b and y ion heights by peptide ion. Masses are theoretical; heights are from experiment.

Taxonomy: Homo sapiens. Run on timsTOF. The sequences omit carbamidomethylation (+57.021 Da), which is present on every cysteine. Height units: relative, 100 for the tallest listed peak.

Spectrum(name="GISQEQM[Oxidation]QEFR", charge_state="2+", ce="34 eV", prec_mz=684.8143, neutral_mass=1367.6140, mz_values=[322.187,386.203,451.230,515.246,579.289,643.305,726.324,790.340,854.383,983.425,1047.441,1111.484,1194.510,1198.516], intensity_values=[23,21,17,36,33,35,100,31,92,98,12,32,17,57], annotation=["y2","b4","y3","b5","y4","b6","y5","b7","y6","y7","b9","y8","b10","y9"])

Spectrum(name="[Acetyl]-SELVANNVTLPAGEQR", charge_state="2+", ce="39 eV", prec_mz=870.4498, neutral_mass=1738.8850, mz_values=[259.092,303.178,372.177,432.220,471.245,489.242,542.282,656.325,657.331,770.368,770.416,869.436,871.463,970.484,970.532,1083.568,1084.575,1198.617,1269.655,1368.723], intensity_values=[42,29,41,33,46,53,43,73,86,33,100,43,38,34,28,19,36,39,20,17], annotation=["b2","y2","b3","y3","b4","y4","b5","b6","y6","b7","y7","b8","y8","b9","y9","b10","y10","y11","y12","y13"])

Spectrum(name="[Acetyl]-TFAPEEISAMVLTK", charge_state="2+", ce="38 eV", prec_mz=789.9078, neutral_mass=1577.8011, mz_values=[248.160,291.134,361.245,362.171,459.224,460.313,588.266,591.353,662.391,717.309,749.423,830.393,862.507,917.425,991.549,1119.503,1120.592,1217.645,1218.571,1288.682], intensity_values=[31,97,29,49,22,27,29,66,39,25,82,27,17,19,100,16,40,66,43,43], annotation=["y2","b2","y3","b3","b4","y4","b5","y5","y6","b6","y7","b7","y8","b8","y9","b10","y10","y11","b11","y12"])

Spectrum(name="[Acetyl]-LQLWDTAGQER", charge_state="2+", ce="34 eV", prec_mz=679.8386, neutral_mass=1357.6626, mz_values=[284.160,304.162,397.245,432.220,489.242,560.279,583.324,661.326,698.351,776.353,799.398,870.436,927.457,962.433,1055.516,1075.517,1203.575], intensity_values=[32,24,45,41,55,23,35,27,62,85,55,19,21,52,15,100,43], annotation=["b2","y2","b3","y3","y4","y5","b4","y6","b5","y7","b6","b7","b8","y8","b9","y9","y10"])

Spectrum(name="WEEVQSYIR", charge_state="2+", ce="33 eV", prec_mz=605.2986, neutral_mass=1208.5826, mz_values=[288.203,316.129,445.172,451.266,538.298,544.240,666.357,759.331,765.425,894.468,922.394,1023.511,1035.478], intensity_values=[44,73,49,100,72,56,96,21,59,97,30,68,30], annotation=["y2","b2","b3","y3","y4","b4","y5","b6","y6","y7","b7","y8","b8"])

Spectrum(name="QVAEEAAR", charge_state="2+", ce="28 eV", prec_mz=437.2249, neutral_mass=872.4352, mz_values=[317.193,428.214,446.236,557.257,575.278,628.294,646.315,699.331,745.384], intensity_values=[54,77,89,100,89,75,89,46,89], annotation=["y3","b4","y4","b5","y5","b6","y6","b7","y7"])

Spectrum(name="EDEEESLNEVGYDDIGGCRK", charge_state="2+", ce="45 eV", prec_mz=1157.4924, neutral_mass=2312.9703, mz_values=[520.266,632.205,805.398,946.364,1140.510,1174.475], intensity_values=[83,46,64,37,100,35], annotation=["y4","b5","y7","b8","y10","b10"])

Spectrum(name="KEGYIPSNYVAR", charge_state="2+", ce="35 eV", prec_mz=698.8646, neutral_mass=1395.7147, mz_values=[258.145,315.166,345.224,478.230,508.288,591.314,622.331,688.366,709.363,806.416,889.441,919.500,1082.563,1139.584,1268.627], intensity_values=[39,84,30,98,48,80,19,30,25,100,49,77,34,86,29], annotation=["b2","b3","y3","b4","y4","b5","y5","b6","y6","y7","b8","y8","y9","y10","y11"])

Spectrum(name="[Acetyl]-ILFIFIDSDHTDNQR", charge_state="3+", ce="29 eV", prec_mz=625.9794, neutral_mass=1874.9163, mz_values=[269.186,385.681,416.254,417.220,532.247,544.224,600.766,674.300,676.407,730.842,770.354,804.376,860.918,972.413,1087.440,1200.524,1347.592], intensity_values=[47,46,39,28,36,88,76,58,23,66,19,100,61,21,22,35,53], annotation=["b2","y6^2","b3","y3","y4","y9^2","y10^2","y11^2","b5","y12^2","y6","y13^2","y14^2","y8","y9","y10","y11"])

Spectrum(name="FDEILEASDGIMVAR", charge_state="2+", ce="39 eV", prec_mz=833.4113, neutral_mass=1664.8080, mz_values=[246.156,263.103,392.145,476.265,505.229,589.349,618.313,646.370,747.356,761.397,818.393,848.429,905.425,919.467,1048.509,1077.474,1161.593,1190.558,1274.677,1321.598], intensity_values=[40,69,45,27,76,37,42,27,35,20,63,59,13,100,52,37,20,14,19,15], annotation=["y2","b2","b3","y4","b4","y5","b5","y6","b6","y7","b7","y8","b8","y9","y10","b10","y11","b11","y12","b12"])

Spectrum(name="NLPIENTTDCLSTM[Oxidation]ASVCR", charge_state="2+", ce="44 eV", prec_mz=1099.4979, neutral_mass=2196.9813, mz_values=[335.150,434.218,438.271,521.250,567.314,681.357,782.404,840.370,927.402,998.479,1040.486,1158.510,1200.517,1271.594,1315.544,1358.626,1416.592,1517.639,1631.682], intensity_values=[100,30,80,59,64,59,63,64,28,52,56,20,47,27,46,65,39,77,42], annotation=["y2","y3","b4","y4","b5","b6","b7","y7","y8","b9","y9","b10","y10","b11","y11","b12","y12","y13","y14"])

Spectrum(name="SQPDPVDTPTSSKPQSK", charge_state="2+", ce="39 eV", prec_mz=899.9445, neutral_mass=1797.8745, mz_values=[362.203,428.178,587.351,739.326,761.415,840.373,959.516,1060.563,1175.590,1371.711,1583.791], intensity_values=[80,100,42,80,38,61,33,96,35,68,20], annotation=["y3","b4","y5","b7","y7","b8","y9","y10","y11","y13","y15"])